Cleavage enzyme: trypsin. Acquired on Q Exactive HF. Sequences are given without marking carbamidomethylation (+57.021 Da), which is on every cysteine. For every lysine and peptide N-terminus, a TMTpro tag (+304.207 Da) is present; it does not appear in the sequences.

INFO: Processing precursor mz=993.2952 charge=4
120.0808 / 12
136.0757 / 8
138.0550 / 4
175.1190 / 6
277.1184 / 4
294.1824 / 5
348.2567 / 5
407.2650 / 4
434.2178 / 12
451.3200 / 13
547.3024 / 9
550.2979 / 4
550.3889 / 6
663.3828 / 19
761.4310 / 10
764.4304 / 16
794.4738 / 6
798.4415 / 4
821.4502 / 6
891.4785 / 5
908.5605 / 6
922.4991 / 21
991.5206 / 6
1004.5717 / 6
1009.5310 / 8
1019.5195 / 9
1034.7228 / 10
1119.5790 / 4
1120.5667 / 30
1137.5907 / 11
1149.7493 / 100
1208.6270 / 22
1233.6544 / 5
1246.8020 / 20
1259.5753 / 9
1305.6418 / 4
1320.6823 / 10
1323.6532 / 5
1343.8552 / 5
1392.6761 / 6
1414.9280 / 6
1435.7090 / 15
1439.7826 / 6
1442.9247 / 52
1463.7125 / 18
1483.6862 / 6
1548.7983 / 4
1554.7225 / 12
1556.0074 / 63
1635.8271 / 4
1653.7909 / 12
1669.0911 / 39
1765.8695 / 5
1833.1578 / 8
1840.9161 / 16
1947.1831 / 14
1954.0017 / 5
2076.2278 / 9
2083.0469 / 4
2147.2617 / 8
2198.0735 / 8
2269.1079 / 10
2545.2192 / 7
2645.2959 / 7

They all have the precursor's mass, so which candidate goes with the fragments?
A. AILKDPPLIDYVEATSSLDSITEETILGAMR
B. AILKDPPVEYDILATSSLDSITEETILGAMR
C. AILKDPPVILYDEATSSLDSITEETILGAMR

C; AILKDPPVILYDEATSSLDSITEETILGAMR.

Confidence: high, 99%
Matched peaks: 136.0757 (Imm-Y); 175.1190 (y1); 294.1824 (internal-PPV); 348.2567 (a1); 407.2650 (internal-PPVI); 434.2178 (y4); 547.3024 (y5); 761.4310 (y7); 1019.5195 (y9); 1034.7228 (b4); 1120.5667 (y10); 1149.7493 (b5); 1233.6544 (y11); 1246.8020 (b6); 1305.6418 (y24-NH3++); 1320.6823 (y12); 1343.8552 (b7); 1414.9280 (a8); 1435.7090 (y13); 1442.9247 (b8); 1548.7983 (y14); 1556.0074 (b9); 1635.8271 (y15); 1669.0911 (b10); 1947.1831 (b12); 2076.2278 (b13); 2147.2617 (b14)